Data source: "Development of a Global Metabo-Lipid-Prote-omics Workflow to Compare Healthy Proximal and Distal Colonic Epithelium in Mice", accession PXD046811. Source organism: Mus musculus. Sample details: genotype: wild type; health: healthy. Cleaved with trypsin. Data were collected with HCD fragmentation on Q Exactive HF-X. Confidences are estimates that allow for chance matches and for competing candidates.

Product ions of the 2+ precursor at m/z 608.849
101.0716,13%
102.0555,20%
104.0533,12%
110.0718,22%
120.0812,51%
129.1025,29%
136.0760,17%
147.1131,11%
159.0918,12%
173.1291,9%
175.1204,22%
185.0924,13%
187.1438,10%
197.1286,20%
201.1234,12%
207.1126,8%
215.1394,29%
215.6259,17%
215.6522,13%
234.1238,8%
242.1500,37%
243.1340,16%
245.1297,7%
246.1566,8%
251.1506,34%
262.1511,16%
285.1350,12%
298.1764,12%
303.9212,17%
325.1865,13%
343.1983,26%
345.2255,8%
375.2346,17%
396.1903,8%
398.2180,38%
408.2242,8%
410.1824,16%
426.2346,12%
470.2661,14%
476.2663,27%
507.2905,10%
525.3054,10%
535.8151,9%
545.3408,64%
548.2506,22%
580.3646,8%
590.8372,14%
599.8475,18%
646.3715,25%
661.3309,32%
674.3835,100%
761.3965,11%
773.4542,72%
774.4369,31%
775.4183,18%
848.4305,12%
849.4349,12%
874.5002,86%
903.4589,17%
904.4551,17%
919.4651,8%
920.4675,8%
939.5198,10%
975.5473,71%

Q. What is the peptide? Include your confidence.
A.
  GALTTVEGLISR	0.99

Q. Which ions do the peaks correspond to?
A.
| m/z | ion |
|---|---|
| 175.1204 | y1 |
| 262.1511 | y2 |
| 375.2346 | y3 |
| 545.3408 | y5 |
| 674.3835 | y6 |
| 773.4542 | y7 |
| 874.5002 | y8 |
| 975.5473 | y9 |
| 242.1500 | b3 |
| 343.1983 | b4 |
| 535.8151 | y10-H2O 2+ |
| 325.1865 | b4-H2O |
| 426.2346 | b5-H2O |
| 525.3054 | b6-H2O |
| 101.0716 | a2 |
| 599.8475 | precursor-H2O 2+ |
| 173.1291 | internal TV-CO |
| 187.1438 | internal LT-CO |
| 197.1286 | internal LT-H2O |
| 201.1234 | internal TV |
| 215.1394 | internal LT |
| 102.0555 | imm E |
Likely interfering peptide: RFDEILEASDGIMVAR/3 at m/z 607.98, with y2 246.1566, y3 345.2255, y4 476.2663, b4 548.2506, y6 646.3715, b5 661.3309, y7 761.3965, y8 848.4305, b7 903.4589, y9 919.4651